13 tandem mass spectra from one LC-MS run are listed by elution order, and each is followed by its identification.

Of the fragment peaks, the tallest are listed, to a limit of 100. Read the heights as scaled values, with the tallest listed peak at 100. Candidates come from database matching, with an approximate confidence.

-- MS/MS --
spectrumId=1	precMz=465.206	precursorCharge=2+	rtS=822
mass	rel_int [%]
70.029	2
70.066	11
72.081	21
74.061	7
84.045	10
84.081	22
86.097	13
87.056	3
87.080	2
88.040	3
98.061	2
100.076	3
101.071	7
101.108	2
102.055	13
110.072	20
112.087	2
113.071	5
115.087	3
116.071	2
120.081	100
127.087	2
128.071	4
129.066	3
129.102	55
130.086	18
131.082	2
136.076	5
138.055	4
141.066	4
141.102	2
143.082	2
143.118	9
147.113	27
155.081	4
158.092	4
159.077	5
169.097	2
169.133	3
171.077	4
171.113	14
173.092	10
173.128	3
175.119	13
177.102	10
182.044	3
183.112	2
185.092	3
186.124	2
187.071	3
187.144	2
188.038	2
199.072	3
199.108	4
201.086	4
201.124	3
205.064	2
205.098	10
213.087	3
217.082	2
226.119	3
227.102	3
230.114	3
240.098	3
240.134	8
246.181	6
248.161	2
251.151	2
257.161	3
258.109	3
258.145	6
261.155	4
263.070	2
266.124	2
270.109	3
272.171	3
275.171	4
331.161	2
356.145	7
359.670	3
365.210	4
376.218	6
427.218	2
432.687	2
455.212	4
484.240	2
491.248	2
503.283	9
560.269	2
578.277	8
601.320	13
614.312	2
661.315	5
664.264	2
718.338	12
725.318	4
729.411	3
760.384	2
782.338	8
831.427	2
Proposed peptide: FGM[Oxidation]SDTQK
Confidence: confident, 99%
Peak labels: 74.061 [immonium T]; 84.045 [immonium Q-17]; 84.081 [immonium K-17]; 88.040 [immonium D]; 101.071 [immonium Q]; 101.108 [immonium K]; 120.081 [immonium F]; 129.102 [y1-18]; 130.086 [y1-17]; 147.113 [y1]; 177.102 [a2]; 205.098 [b2]; 257.161 [y2-18]; 258.145 [y2-17]; 275.171 [y2]; 376.218 [y3]; 491.248 [y4]; 560.269 [y5-18]; 578.277 [y5]; 661.315 [y6-64]; 718.338 [y7-64]; 725.318 [y6]; 782.338 [y7]

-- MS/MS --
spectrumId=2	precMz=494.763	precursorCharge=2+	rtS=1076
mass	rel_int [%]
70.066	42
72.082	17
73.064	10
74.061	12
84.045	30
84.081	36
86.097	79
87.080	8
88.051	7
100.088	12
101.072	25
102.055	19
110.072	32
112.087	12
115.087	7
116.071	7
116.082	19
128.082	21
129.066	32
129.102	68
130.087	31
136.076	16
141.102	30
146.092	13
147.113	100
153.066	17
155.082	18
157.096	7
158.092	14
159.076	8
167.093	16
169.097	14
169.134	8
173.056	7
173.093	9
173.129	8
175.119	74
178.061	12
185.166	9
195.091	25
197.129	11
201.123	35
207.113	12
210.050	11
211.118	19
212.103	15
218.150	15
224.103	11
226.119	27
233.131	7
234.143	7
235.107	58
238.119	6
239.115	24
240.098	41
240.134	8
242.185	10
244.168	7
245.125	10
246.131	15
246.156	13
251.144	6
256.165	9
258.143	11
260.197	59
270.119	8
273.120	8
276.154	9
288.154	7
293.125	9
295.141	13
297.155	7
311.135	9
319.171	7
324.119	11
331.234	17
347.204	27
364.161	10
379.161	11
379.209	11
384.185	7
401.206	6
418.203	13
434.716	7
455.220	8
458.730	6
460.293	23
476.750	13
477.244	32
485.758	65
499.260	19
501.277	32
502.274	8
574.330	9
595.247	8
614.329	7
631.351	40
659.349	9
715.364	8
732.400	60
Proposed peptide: QQTGNLTAR
Confidence: confident, 99%
Peak labels: 74.061 [immonium T]; 84.045 [immonium Q-17]; 86.097 [immonium L/I]; 101.072 [a1]; 112.087 [immonium R-17]; 158.092 [y1-17]; 175.119 [y1]; 239.115 [b2-18]; 240.098 [b2-17]; 246.156 [y2]; 273.120 [internal-TGN]; 347.204 [y3]; 460.293 [y4]; 485.758 [parent-18^2+]; 574.330 [y5]; 614.329 [y6-17]; 631.351 [y6]; 732.400 [y7]

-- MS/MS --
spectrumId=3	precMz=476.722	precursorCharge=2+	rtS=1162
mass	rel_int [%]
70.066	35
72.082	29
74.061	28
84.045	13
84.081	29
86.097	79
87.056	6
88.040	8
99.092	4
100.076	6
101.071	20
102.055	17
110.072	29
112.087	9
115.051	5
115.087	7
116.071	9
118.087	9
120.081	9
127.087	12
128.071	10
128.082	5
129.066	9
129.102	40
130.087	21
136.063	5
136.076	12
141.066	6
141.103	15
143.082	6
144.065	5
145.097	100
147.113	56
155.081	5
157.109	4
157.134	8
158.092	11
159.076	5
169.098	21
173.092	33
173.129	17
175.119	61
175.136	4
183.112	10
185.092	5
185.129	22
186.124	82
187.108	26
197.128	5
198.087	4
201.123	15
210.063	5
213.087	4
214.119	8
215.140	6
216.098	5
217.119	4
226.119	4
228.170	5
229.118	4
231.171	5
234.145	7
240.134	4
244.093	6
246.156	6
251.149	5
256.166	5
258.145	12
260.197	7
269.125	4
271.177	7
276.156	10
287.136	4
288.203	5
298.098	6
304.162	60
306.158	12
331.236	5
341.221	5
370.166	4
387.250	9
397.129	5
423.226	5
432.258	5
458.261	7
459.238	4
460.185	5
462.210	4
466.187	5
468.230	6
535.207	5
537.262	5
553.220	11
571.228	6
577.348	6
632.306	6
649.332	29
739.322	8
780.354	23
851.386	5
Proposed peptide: TAGGENFEK
Confidence: confident, 99%
Peak labels: 74.061 [a1]; 84.045 [immonium E-18]; 84.081 [immonium K-17]; 87.056 [immonium N]; 102.055 [immonium E]; 120.081 [immonium F]; 129.102 [y1-18]; 130.087 [y1-17]; 145.097 [a2]; 147.113 [y1]; 155.081 [b2-18]; 173.092 [b2]; 244.093 [internal-GGE]; 258.145 [y2-18]; 269.125 [b4-18]; 276.156 [y2]; 287.136 [b4]; 423.226 [y3]; 537.262 [y4]; 780.354 [y7]; 851.386 [y8]

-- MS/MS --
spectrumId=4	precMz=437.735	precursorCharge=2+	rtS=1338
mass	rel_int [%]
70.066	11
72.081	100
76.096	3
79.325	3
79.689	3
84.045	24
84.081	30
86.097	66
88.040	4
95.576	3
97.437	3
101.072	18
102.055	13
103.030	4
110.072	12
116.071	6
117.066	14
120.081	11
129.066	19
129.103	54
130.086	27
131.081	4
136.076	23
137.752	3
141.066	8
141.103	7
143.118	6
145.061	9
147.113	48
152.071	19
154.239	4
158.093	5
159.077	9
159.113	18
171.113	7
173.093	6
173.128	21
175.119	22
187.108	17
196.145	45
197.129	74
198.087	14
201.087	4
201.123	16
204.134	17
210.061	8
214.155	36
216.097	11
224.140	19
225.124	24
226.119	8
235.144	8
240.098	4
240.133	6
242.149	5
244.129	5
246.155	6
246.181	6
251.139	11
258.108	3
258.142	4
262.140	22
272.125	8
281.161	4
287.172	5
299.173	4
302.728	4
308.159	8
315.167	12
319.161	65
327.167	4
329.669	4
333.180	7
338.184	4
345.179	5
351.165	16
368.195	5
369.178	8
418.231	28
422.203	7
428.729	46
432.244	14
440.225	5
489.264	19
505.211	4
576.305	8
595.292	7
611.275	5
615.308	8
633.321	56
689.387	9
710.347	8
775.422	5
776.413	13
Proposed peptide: QLGSAVGDK
Confidence: confident, 99%
Peak labels: 72.081 [immonium V]; 84.045 [immonium Q-17]; 84.081 [immonium K-17]; 86.097 [immonium L/I]; 88.040 [immonium D]; 101.072 [a1]; 117.066 [internal-GS-28]; 129.103 [y1-18]; 130.086 [y1-17]; 131.081 [internal-SA-28]; 141.066 [internal-SA-18]; 143.118 [internal-LG-28]; 145.061 [internal-GS]; 147.113 [y1]; 159.077 [internal-SA]; 171.113 [internal-LG]; 198.087 [internal-GSA-18]; 214.155 [a2]; 216.097 [internal-GSA]; 224.140 [b2-18]; 225.124 [b2-17]; 240.133 [internal-LGS-18]; 242.149 [b2]; 244.129 [y2-18]; 258.142 [internal-LGS]; 262.140 [y2]; 272.125 [internal-VGD]; 281.161 [b3-18]; 299.173 [b3]; 308.159 [y7-18^2+]; 315.167 [internal-GSAV]; 319.161 [y3]; 368.195 [b4-18]; 369.178 [b4-17]; 418.231 [y4]; 428.729 [parent-18^2+]; 489.264 [y5]; 576.305 [y6]; 615.308 [y7-18]; 633.321 [y7]; 710.347 [b8-18]

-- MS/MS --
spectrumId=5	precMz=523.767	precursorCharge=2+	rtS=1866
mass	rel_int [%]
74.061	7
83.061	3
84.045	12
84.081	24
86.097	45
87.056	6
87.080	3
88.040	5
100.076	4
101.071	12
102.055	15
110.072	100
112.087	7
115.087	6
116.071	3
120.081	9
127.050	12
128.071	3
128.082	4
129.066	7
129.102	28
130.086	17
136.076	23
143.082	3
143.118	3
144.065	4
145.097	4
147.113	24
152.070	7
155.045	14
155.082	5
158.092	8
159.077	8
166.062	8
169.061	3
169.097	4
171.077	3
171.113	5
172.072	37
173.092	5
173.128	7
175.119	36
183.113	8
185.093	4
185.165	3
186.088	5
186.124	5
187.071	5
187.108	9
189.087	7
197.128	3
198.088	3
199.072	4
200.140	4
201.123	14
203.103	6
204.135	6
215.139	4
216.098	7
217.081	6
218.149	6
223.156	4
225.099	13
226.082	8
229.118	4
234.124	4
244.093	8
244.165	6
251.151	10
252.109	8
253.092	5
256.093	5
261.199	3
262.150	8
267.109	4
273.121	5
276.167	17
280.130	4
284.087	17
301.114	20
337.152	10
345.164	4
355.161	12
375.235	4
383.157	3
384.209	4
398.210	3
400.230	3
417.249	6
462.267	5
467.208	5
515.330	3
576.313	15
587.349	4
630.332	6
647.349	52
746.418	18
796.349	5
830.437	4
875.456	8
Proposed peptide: GNEVANSISR
Confidence: confident, 99%
Peak labels: 84.045 [immonium E-18]; 86.097 [immonium L/I]; 87.056 [immonium N]; 102.055 [immonium E]; 112.087 [immonium R-17]; 155.045 [b2-17]; 158.092 [y1-17]; 172.072 [b2]; 175.119 [y1]; 262.150 [y2]; 273.121 [a3]; 284.087 [b3-17]; 301.114 [b3]; 375.235 [y3]; 383.157 [b4-17]; 462.267 [y4]; 576.313 [y5]; 647.349 [y6]; 746.418 [y7]; 875.456 [y8]

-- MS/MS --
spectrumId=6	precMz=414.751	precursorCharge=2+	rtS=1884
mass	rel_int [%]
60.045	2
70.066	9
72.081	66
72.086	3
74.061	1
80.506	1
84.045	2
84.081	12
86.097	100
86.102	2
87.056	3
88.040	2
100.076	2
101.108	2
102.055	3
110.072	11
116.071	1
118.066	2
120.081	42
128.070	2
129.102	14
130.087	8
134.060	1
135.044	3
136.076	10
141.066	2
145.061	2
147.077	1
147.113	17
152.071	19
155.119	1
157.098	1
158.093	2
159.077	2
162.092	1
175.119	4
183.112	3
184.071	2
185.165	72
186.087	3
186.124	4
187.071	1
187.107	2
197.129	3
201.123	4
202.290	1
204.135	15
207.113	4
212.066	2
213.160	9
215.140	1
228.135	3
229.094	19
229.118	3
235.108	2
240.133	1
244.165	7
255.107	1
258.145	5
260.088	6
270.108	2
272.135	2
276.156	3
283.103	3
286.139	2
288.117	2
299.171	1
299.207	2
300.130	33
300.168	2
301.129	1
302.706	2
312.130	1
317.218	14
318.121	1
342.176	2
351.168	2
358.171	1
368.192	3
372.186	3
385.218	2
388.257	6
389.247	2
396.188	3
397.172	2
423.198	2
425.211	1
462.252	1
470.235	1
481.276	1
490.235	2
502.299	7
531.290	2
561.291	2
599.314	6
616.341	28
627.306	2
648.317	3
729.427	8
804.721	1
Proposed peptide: VINNALGK
Confidence: confident, 99%
Peak labels: 72.081 [immonium V]; 84.081 [immonium K-17]; 86.097 [immonium L/I]; 87.056 [immonium N]; 101.108 [immonium K]; 129.102 [y1-18]; 130.087 [y1-17]; 147.113 [y1]; 158.093 [internal-NA-28]; 185.165 [a2]; 186.087 [internal-NA]; 186.124 [y2-18]; 187.107 [y2-17]; 204.135 [y2]; 213.160 [b2]; 228.135 [internal-IN]; 229.094 [internal-NN]; 299.171 [internal-NAL]; 299.207 [a3]; 300.130 [internal-NNA]; 317.218 [y3]; 342.176 [internal-INN]; 388.257 [y4]; 502.299 [y5]; 599.314 [y6-17]; 616.341 [y6]; 729.427 [y7]

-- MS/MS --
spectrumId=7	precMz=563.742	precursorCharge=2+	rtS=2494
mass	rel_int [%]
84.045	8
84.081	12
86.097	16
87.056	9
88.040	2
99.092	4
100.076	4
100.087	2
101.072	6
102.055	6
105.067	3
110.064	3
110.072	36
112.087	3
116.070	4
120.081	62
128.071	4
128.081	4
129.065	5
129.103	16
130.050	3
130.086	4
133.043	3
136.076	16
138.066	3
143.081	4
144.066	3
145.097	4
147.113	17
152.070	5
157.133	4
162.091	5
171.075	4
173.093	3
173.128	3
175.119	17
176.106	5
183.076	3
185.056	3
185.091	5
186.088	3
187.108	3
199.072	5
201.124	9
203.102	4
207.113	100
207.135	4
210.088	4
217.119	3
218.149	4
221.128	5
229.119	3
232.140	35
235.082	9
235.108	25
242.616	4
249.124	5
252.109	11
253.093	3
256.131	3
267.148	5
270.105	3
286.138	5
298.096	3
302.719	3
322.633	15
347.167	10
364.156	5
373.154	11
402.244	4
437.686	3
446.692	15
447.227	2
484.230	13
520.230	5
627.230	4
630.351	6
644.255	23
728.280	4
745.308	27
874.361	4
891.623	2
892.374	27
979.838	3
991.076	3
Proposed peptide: SFFTC[Carbamidomethyl]HDGR
Confidence: confident, 99%
Peak labels: 88.040 [immonium D]; 110.072 [immonium H]; 112.087 [immonium R-17]; 120.081 [immonium F]; 133.043 [immonium C(cam)]; 175.119 [y1]; 207.113 [a2]; 221.128 [internal-FT-28]; 232.140 [y2]; 235.108 [b2]; 242.616 [y4^2+]; 249.124 [internal-FT]; 253.093 [internal-HD]; 298.096 [internal-C[Carbamidomethyl]H]; 322.633 [y5^2+]; 347.167 [y3]; 364.156 [y6-18^2+]; 373.154 [y6^2+]; 437.686 [y7-18^2+]; 446.692 [y7^2+]; 484.230 [y4]; 520.230 [y8^2+]; 627.230 [y5-17]; 644.255 [y5]; 728.280 [y6-17]; 745.308 [y6]; 874.361 [y7-18]; 892.374 [y7]

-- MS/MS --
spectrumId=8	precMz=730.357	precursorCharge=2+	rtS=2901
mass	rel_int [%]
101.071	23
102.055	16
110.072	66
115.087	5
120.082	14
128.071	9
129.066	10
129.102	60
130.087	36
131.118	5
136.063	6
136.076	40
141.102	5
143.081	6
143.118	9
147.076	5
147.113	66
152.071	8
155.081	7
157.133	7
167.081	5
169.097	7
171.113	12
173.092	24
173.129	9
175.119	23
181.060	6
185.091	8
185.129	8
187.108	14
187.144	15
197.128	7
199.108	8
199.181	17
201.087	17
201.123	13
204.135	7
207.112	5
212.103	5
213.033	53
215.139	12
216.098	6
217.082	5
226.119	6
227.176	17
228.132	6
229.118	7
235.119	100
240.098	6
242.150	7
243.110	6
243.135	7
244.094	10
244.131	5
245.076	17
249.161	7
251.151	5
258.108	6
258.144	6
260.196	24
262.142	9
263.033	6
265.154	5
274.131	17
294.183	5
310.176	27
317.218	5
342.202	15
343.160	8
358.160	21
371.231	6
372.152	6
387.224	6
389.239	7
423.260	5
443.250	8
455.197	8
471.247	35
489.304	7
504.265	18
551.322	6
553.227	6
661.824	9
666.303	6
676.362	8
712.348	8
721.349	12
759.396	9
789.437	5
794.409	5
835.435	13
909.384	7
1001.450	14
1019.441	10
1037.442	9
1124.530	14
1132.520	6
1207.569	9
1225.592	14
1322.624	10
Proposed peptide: HPTGC[Carbamidomethyl]INEQLYK
Confidence: confident, 99%
Peak labels: 101.071 [immonium Q]; 102.055 [immonium E]; 110.072 [immonium H]; 129.102 [y1-18]; 130.087 [y1-17]; 136.076 [immonium Y]; 147.113 [y1]; 235.119 [b2]; 310.176 [y2]; 372.152 [internal-NEQ]; 423.260 [y3]; 455.197 [b8^2+]; 551.322 [y4]; 553.227 [b5]; 661.824 [y11^2+]; 666.303 [b6]; 721.349 [parent-18^2+]; 794.409 [y6]; 909.384 [b8]; 1019.441 [b9-18]; 1037.442 [b9]; 1124.530 [y9]; 1132.520 [b10-18]; 1207.569 [y10-18]; 1225.592 [y10]; 1322.624 [y11]

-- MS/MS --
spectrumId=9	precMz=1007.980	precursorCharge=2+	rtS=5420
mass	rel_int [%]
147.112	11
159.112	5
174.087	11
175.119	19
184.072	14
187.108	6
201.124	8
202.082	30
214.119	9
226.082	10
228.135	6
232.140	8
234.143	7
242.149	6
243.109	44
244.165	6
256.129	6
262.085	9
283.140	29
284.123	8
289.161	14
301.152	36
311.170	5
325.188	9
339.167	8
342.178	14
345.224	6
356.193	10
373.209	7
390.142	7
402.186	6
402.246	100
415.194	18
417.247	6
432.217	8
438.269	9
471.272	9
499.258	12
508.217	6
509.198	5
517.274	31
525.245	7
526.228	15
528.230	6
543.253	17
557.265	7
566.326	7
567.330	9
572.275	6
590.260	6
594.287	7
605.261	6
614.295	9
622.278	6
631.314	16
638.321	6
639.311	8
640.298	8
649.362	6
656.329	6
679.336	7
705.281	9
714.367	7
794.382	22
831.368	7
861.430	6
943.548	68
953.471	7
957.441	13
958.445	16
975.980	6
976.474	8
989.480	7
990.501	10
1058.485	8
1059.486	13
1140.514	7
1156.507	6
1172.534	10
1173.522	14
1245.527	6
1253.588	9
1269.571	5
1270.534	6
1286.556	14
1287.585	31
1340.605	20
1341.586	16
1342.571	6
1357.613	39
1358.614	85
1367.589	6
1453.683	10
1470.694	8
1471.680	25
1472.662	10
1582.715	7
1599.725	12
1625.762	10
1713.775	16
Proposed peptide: M[Oxidation]NQATSLLNAHLDEC[Carbamidomethyl]GPK
Confidence: probable, 90%
Peak labels: 147.112 [y1]; 244.165 [y2]; 262.085 [b2]; 390.142 [b3]; 590.260 [y5]; 705.281 [y6]; 989.480 [b9]; 1140.514 [y10]; 1253.588 [y11]; 1453.683 [y13]

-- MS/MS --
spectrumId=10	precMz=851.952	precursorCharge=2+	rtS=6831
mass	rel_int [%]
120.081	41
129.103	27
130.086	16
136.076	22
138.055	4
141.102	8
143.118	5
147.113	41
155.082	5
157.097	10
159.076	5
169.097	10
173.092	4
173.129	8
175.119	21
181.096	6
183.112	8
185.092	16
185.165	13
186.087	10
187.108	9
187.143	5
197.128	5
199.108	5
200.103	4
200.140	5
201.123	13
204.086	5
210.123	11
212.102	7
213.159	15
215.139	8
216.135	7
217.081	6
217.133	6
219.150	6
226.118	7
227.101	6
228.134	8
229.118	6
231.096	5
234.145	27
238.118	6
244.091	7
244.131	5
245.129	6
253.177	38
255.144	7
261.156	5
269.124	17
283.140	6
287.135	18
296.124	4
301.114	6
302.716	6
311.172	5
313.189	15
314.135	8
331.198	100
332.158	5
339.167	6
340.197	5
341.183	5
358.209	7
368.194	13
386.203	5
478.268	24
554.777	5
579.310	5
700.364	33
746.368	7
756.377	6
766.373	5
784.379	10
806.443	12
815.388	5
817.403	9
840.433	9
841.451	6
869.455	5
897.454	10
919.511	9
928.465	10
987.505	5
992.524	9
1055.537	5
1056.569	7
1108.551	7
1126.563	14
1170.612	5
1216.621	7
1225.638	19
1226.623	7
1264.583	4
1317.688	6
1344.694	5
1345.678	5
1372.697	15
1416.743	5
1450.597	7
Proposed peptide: GGATVFNHLGTAVFPSK
Confidence: confident, 99%
Peak labels: 120.081 [immonium F]; 129.103 [y1-18]; 130.086 [y1-17]; 147.113 [y1]; 155.082 [internal-AT-18]; 157.097 [internal-PS-28]; 159.076 [internal-GT]; 173.092 [internal-AT]; 173.129 [internal-TV-28]; 183.112 [internal-TV-18]; 185.092 [internal-PS]; 186.087 [b3]; 201.123 [internal-TV]; 216.135 [y2-18]; 217.133 [internal-FP-28]; 234.145 [y2]; 245.129 [internal-FP]; 269.124 [b4-18]; 287.135 [b4]; 313.189 [y3-18]; 331.198 [y3]; 332.158 [internal-FPS]; 358.209 [a5]; 368.194 [b5-18]; 386.203 [b5]; 478.268 [y4]; 554.777 [b12-18^2+]; 700.364 [y13-17^2+]; 756.377 [a8]; 766.373 [b8-18]; 784.379 [b8]; 806.443 [y8]; 897.454 [b9]; 919.511 [y9]; 1055.537 [b11]; 1056.569 [y10]; 1108.551 [b12-18]; 1126.563 [b12]; 1170.612 [y11]; 1225.638 [b13]; 1317.688 [y12]; 1372.697 [b14]; 1416.743 [y13]

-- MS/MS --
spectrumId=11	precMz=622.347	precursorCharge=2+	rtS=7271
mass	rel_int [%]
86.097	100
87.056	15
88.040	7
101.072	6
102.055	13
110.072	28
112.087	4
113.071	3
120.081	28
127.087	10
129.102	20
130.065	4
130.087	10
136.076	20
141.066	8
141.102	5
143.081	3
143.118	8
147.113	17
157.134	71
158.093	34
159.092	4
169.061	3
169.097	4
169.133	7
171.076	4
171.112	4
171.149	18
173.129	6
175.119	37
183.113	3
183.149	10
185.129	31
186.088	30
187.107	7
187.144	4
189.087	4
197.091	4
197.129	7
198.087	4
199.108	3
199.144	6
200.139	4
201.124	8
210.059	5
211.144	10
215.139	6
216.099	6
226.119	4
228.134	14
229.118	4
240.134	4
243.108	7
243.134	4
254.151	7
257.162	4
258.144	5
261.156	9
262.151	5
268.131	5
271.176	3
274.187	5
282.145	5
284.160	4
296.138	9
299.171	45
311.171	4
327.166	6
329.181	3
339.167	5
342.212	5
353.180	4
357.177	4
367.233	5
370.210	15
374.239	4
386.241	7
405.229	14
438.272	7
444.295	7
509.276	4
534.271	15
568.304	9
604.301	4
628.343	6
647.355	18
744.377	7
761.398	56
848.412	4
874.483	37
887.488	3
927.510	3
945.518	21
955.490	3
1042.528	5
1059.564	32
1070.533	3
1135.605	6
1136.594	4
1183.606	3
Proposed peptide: ALNALNLEMVR
Confidence: confident, 99%
Peak labels: 86.097 [immonium L/I]; 87.056 [immonium N]; 102.055 [immonium E]; 112.087 [immonium R-17]; 157.134 [a2]; 158.093 [y1-17]; 175.119 [y1]; 185.129 [b2]; 186.088 [internal-NA]; 200.139 [internal-LN-28]; 215.139 [internal-LE-28]; 228.134 [internal-LN]; 243.134 [internal-LE]; 257.162 [y2-17]; 271.176 [a3]; 274.187 [y2]; 282.145 [b3-17]; 299.171 [b3]; 339.167 [internal-NLE-18]; 342.212 [a4]; 353.180 [b4-17]; 357.177 [internal-NLE]; 370.210 [b4]; 405.229 [y3]; 534.271 [y4]; 647.355 [y5]; 744.377 [y6-17]; 761.398 [y6]; 874.483 [y7]; 927.510 [y8-18]; 945.518 [y8]; 1042.528 [y9-17]; 1059.564 [y9]

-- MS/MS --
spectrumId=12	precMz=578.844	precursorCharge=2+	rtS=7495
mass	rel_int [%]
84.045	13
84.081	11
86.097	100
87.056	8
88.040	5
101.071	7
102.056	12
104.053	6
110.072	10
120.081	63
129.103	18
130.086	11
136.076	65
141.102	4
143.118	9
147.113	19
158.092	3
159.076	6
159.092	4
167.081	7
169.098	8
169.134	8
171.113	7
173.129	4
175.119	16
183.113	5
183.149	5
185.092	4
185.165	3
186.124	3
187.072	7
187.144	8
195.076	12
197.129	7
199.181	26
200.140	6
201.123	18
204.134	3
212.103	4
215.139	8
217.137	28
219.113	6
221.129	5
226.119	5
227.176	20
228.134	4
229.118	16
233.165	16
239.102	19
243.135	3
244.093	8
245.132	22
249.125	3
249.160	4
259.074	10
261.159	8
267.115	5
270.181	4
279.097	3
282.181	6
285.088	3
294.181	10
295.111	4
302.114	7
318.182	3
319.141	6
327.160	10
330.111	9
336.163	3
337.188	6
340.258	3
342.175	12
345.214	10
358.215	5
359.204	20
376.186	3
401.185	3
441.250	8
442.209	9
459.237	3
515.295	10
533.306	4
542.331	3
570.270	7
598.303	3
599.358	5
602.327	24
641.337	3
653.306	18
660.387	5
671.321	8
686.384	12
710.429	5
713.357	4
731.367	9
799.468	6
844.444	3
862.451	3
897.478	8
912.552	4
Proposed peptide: MLLLSGPAGLGK
Confidence: confident, 99%
Peak labels: 84.081 [immonium K-17]; 86.097 [immonium L/I]; 104.053 [immonium M]; 129.103 [y1-18]; 130.086 [y1-17]; 147.113 [y1]; 186.124 [y2-18]; 204.134 [y2]; 217.137 [a2]; 226.119 [internal-GPA]; 228.134 [internal-GLG]; 245.132 [b2]; 340.258 [internal-LLL]; 358.215 [b3]; 542.331 [y6]; 686.384 [y8]; 799.468 [y9]; 912.552 [y10]

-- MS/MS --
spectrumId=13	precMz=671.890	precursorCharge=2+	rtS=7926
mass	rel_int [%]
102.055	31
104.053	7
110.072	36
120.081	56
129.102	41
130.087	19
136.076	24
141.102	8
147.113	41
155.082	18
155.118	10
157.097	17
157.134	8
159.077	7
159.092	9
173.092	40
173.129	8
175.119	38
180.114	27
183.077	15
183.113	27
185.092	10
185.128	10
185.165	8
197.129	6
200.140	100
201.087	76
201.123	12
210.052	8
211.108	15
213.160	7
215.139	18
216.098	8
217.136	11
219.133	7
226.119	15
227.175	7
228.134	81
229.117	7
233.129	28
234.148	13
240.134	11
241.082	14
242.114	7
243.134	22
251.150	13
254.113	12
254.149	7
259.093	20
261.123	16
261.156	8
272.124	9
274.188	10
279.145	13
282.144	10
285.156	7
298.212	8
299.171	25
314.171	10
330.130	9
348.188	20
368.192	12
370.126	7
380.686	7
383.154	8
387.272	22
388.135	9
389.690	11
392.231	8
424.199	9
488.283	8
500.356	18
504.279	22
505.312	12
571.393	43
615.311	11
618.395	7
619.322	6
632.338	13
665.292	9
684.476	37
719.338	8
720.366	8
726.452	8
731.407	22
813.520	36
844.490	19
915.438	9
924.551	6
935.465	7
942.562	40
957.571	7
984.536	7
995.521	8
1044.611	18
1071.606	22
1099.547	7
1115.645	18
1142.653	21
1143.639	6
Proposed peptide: NLASLIVQGVSNK
Confidence: confident, 99%
Peak labels: 129.102 [y1-18]; 130.087 [y1-17]; 147.113 [y1]; 200.140 [a2]; 211.108 [b2-17]; 228.134 [b2]; 261.156 [y2]; 282.144 [b3-17]; 285.156 [internal-VQG]; 299.171 [b3]; 348.188 [y3]; 368.192 [b4-18]; 504.279 [y5]; 615.311 [y6-17]; 632.338 [y6]; 731.407 [y7]; 844.490 [y8]; 957.571 [y9]; 1044.611 [y10]; 1115.645 [y11]
Looks chimeric with: EAAEEEIALLVR, charge 2, m/z 671.87; its peaks: 175.119 [y1]; 201.087 [b2]; 272.124 [b3]; 274.188 [y2]; 387.272 [y3]; 500.356 [y4]; 571.393 [y5]; 684.476 [y6]; 813.520 [y7]; 942.562 [y8]; 1071.606 [y9]

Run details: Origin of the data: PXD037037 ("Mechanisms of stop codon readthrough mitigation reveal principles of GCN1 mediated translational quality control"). Species listed for the study: Caenorhabditis elegans and Homo sapiens. Protease: trypsin. Run on Q Exactive HF, fragmented with HCD.